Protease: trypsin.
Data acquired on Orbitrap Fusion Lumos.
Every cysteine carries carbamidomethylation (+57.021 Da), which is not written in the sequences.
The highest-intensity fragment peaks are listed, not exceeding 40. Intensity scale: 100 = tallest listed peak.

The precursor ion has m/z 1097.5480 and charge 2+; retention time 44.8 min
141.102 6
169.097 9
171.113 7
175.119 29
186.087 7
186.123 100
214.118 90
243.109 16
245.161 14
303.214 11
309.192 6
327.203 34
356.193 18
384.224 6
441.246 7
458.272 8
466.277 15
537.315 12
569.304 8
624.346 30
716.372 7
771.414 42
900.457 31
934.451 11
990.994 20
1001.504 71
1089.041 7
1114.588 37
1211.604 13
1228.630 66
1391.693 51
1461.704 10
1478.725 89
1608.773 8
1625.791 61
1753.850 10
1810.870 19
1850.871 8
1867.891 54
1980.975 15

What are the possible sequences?
NVLGGQFSYNLTEFSAYKR (very high)

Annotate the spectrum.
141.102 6 unknown
169.097 9 unknown
171.113 7 internal-LG
175.119 29 y_1
186.087 7 internal-GQ
186.123 100 a_2
214.118 90 b_2
243.109 16 internal-GGQ
245.161 14 unknown
303.214 11 y_2
309.192 6 b_3-H2O
327.203 34 b_3
356.193 18 internal-LGGQ
384.224 6 b_4
441.246 7 b_5
458.272 8 unknown
466.277 15 y_3
537.315 12 y_4
569.304 8 b_6
624.346 30 y_5
716.372 7 b_7
771.414 42 y_6
900.457 31 y_7
934.451 11 y_16^2+
990.994 20 y_17^2+
1001.504 71 y_8
1089.041 7 p-NH3^2+
1114.588 37 y_9
1211.604 13 y_10-NH3
1228.630 66 y_10
1391.693 51 y_11
1461.704 10 y_12-NH3
1478.725 89 y_12
1608.773 8 y_13-NH3
1625.791 61 y_13
1753.850 10 y_14
1810.870 19 y_15
1850.871 8 y_16-NH3
1867.891 54 y_16
1980.975 15 y_17

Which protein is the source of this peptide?
Carboxypeptidase-like regulatory domain-containing protein (PIOMA14_II_0683, A0A0S3UP14), residues 672 to 690; it is shared, with other genes numbering 12.

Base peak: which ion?
The signal at m/z 186.123 is annotated a_2: the first 2 residues (NV), charge 1+, minus CO.